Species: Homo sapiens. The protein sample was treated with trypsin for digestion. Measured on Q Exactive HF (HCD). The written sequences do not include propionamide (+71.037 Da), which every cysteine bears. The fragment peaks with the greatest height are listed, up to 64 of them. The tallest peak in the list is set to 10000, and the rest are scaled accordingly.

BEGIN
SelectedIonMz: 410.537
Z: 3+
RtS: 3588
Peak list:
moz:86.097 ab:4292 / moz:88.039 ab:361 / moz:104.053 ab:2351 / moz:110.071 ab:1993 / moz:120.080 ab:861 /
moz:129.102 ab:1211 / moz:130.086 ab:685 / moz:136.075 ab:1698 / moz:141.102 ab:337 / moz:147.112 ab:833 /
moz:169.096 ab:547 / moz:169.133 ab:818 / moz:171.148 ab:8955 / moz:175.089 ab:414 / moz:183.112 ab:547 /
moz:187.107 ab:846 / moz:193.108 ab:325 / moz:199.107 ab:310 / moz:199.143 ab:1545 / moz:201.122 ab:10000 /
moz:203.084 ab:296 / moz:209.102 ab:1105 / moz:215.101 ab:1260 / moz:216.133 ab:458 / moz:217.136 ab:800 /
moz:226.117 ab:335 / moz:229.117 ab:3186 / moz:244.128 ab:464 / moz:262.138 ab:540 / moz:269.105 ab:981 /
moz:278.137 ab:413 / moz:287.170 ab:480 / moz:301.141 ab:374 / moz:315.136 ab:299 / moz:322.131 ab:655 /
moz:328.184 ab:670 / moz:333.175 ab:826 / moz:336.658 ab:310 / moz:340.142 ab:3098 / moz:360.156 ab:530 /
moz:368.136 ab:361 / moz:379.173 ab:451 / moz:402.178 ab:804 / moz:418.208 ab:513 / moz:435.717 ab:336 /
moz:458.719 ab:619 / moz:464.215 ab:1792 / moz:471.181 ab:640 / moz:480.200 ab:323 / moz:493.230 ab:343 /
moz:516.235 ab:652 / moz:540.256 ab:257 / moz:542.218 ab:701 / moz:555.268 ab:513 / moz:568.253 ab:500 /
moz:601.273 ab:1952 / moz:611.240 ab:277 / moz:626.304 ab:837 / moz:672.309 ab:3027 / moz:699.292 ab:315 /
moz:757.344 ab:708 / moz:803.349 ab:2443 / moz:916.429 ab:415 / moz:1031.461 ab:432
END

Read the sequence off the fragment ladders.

The neutral mass is 1228.589 Da for the 3+ precursor at m/z 410.537.

y-ion series, C-terminus onward, starting at 19.018 (water plus a proton):
y1 147.112: +128.094 = K
y2 262.138: +115.026 = perhaps D
y3 333.175: +71.037 = A
y4 464.215: +131.040 = M
y5 601.273: +137.058 = H
y6 672.309: +71.036 = A
y7 803.349: +131.040 = M
y8 916.429: +113.080 = L/I
y9 1031.461: +115.032 = D
From the final y ion to the whole peptide (MH+): 198.14 = perhaps V + V

Result: [gap 198.14]DLMAHMA[gap 115.026]K, incomplete where a mass is shown. I and L are not distinguished.

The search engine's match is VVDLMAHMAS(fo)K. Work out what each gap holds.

198.14 = VV (calculated 198.137)
115.026 = S(fo) (calculated 115.027)
The whole peptide comes to 1228.594 Da, against 1228.589 measured.

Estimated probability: 0.90
Annotated peaks: y_1 at 147.112, y_2 at 262.138, y_3 at 333.175, y_4 at 464.215, y_5 at 601.273, y_5 2+ at 301.141, y_6 at 672.309, y_6 2+ at 336.658, y_7 at 803.349, y_7 2+ at 402.178, y_8 at 916.429, y_8 2+ at 458.719, y_9 at 1031.461, y_9 2+ at 516.235, b_2 at 199.143, y_1-H2O at 129.102, y_1-NH3 at 130.086, y_2-H2O at 244.128, a_2 at 171.148, MA-CO internal at 175.089, VD-CO internal at 187.107, DL-CO internal at 201.122, MA internal at 203.084, AH internal at 209.102, VD internal at 215.101, DL internal at 229.117, HM internal at 269.105, VDL internal at 328.184, MAH internal at 340.142, DLM internal at 360.156, MAHM internal at 471.181, Imm-L/I at 86.097, Imm-D at 88.039, Imm-M at 104.053, Imm-H at 110.071